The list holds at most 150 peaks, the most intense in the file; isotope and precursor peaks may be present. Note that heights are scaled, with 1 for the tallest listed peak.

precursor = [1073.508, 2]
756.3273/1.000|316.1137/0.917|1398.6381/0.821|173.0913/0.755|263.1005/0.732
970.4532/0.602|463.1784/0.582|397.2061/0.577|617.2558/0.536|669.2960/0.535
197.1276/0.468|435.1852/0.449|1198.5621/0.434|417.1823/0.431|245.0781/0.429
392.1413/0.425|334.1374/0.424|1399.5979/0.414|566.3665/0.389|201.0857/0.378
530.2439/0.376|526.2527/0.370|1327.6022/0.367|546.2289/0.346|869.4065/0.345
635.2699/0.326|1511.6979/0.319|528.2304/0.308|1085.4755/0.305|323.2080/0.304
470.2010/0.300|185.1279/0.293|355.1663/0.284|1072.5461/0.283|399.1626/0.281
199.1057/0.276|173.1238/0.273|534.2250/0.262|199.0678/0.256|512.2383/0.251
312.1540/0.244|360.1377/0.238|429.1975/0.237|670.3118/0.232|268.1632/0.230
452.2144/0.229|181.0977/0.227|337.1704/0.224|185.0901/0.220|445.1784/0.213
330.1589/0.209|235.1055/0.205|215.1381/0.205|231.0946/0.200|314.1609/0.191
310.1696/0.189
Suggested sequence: TAFDEAIAELDTLSE(me)ESYK, probability 0.80; else TAFDEAIAELDTLSEE(me)SYK, probability 0.10
Assignments for the leading candidate: b2+ = 173.0913, y2+ = 310.1696, internal AFD = 334.1374, internal SE(me)E = 360.1377, internal FDE = 392.1413, y3+ = 397.2061, b4-H2O+ = 417.1823, b4+ = 435.1852, internal AFDE = 463.1784, y4+ = 526.2527, b5-H2O+ = 546.2289, b6-H2O+ = 617.2558, b6+ = 635.2699, y5+ = 669.2960, y6+ = 756.3273, y7+ = 869.4065, y8+ = 970.4532, y9+ = 1085.4755, y10+ = 1198.5621, y11+ = 1327.6022, y12+ = 1398.6381

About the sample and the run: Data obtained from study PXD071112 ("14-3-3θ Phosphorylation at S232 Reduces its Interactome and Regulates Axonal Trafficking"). In terms of species, the sample is from Mus musculus. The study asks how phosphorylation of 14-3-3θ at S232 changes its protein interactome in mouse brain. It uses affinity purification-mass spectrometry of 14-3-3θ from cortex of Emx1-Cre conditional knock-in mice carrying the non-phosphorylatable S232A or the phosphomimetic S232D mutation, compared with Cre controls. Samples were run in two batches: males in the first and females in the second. Experimental condition: material: cerebral cortex; genotype: Cre control; sex: male; time: 3 months of age; extract: anti-14-3-3θ immunoprecipitation. Protease: trypsin. The mass spectrometer used was LTQ Orbitrap Velos, with HCD as the fragmentation method.